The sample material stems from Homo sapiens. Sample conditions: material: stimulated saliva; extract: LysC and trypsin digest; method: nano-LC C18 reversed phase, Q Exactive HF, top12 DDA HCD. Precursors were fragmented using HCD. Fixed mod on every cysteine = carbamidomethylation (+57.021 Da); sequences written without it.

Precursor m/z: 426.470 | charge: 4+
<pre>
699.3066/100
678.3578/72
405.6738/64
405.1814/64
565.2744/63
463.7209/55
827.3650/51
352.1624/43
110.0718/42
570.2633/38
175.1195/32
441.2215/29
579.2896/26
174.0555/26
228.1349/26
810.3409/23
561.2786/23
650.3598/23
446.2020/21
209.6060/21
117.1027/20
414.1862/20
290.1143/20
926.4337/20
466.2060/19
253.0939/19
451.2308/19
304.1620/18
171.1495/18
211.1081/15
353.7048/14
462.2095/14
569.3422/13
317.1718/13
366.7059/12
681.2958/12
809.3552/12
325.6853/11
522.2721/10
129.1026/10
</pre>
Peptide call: VDHVNLVVQEEHER
Match confidence: 99%
Could also be: -
PTMs: none | Molecular formula: C72H115N23O25 | Explained intensity: 77% | Cleavages seen: 11 of 13 | From protein: Ras GTPase-activating-like protein IQGAP1 (IQGAP1, P46940) | Location: 525-538 | Neutral mass: 1701.851 Da
Peak identities:
H immonium	110.07
y1	175.12
internal NL	228.13
internal DH	253.09
y2	304.16
b3	352.16
y6-H2O++	405.18
y6-NH3++	405.67
y6++	414.19
y3	441.22
b4	451.23
y7++	463.72
internal DHVN	466.21
y9-NH3++	561.28
b5	565.27
y4	570.26
a6	650.36
b6	678.36
y5-H2O	681.30
y5	699.31
y6-H2O	809.36
y6-NH3	810.34
y6	827.37
y7	926.43